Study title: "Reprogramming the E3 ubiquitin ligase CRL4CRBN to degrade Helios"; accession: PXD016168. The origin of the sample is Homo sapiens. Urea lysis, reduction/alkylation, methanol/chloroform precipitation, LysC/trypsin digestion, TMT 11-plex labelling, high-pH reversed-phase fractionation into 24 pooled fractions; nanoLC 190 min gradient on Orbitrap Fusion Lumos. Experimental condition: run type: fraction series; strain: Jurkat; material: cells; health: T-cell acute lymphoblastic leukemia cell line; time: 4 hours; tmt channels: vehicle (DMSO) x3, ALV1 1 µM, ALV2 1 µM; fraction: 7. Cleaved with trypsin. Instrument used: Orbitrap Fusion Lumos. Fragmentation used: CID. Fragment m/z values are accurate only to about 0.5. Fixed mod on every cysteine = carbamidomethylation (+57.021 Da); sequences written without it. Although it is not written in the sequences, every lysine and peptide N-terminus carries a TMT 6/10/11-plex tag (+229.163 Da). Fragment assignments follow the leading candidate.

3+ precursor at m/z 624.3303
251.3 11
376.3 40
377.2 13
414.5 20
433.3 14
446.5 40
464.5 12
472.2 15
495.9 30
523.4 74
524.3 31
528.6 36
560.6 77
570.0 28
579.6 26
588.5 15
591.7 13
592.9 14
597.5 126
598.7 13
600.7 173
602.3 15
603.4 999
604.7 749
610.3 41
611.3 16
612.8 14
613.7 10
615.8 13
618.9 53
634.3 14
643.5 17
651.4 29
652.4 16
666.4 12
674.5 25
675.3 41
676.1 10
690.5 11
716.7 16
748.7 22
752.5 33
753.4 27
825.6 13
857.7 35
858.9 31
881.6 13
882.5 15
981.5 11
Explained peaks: 376.3 y1+ +K | 523.4 y2+ +F | 651.4 y3+ +Q | 752.5 y4+ +T | 446.5 b5++ | 495.9 b6++ +V | 560.6 b7++ +E | 748.7 b10++ +TQF | 603.4 y8-H2O++ | 377.2 y1+ 13C | 524.3 y2+ 13C
Possible peptides:
- RDM[+15.9949]NEVETQFK | 99%
Mods: oxidation on M3
Elemental formula: C74[13C]8H133N19[15N]2O26S
Precursor mass error: +1.6 ppm
Share of listed intensity explained: 44%
Backbone bonds with an ion: 6 of 10
Measured neutral mass: 1869.969 Da